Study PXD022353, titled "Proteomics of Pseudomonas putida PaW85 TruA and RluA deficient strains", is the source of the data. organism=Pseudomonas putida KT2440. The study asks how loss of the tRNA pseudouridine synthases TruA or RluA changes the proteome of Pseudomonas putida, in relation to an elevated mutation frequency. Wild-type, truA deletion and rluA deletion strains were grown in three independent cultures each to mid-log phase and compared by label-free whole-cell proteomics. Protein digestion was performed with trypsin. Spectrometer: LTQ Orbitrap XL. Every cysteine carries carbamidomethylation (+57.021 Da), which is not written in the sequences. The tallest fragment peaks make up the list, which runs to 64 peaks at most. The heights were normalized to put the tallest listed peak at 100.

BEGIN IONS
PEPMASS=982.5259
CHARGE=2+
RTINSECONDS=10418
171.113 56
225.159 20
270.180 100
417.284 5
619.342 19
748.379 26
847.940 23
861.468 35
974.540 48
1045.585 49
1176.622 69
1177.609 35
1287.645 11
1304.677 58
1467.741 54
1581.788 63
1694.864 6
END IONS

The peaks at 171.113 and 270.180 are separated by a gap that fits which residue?
The gap equals 99.067 and corresponds to valine (V), which has a residue mass of 99.068.

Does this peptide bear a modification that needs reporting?
Modifications to report: none.

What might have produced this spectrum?
#1 VAVLNYQMALLESDAAKK (confident, 99%)

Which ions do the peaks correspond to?
y4+ (417.284); y6+ (619.342); y7+ (748.379); y8+ (861.468); y9+ (974.540); y10+ (1045.585); y11+ (1176.622); y12+ (1304.677); y13+ (1467.741); y14+ (1581.788); y15+ (1694.864); y15++ (847.940); b2+ (171.113); b3+ (270.180); y12-NH3+ (1287.645)

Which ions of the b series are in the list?
b2 and b3.